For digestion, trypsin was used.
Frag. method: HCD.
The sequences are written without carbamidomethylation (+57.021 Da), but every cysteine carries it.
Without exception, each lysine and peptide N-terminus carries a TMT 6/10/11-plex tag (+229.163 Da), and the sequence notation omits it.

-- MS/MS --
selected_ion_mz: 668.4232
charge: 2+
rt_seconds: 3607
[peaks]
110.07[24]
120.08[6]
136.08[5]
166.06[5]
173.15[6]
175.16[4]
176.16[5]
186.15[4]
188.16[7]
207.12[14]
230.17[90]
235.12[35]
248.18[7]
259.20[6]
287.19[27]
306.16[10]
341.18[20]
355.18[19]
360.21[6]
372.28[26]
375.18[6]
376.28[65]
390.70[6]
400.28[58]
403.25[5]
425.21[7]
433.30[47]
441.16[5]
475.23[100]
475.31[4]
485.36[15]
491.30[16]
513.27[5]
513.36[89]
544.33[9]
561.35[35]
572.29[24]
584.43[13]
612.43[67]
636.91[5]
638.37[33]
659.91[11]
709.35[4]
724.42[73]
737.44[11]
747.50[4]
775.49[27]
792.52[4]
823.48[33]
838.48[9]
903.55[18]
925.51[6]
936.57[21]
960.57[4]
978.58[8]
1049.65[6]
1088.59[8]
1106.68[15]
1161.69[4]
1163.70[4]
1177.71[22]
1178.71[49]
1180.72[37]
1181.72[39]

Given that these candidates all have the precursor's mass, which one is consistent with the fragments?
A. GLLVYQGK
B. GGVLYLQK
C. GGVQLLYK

A, sequence GLLVYQGK. Matched fragment ions of the b and y series: 14 for A, 4 for B and 4 for C.

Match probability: 0.99
Explained peaks: 136.08 is imm(Y) | 230.17 is tag ion | 259.20 is a1 | 287.19 is b1 | 372.28 is a2 | 376.28 is y1 | 400.28 is b2 | 433.30 is y2 | 485.36 is a3 | 513.36 is b3 | 544.33 is y3-NH3 | 561.35 is y3 | 584.43 is a4 | 612.43 is b4 | 659.91 is p-NH3++ | 724.42 is y4 | 775.49 is b5 | 823.48 is y5 | 903.55 is b6 | 936.57 is y6 | 960.57 is b7 | 1049.65 is y7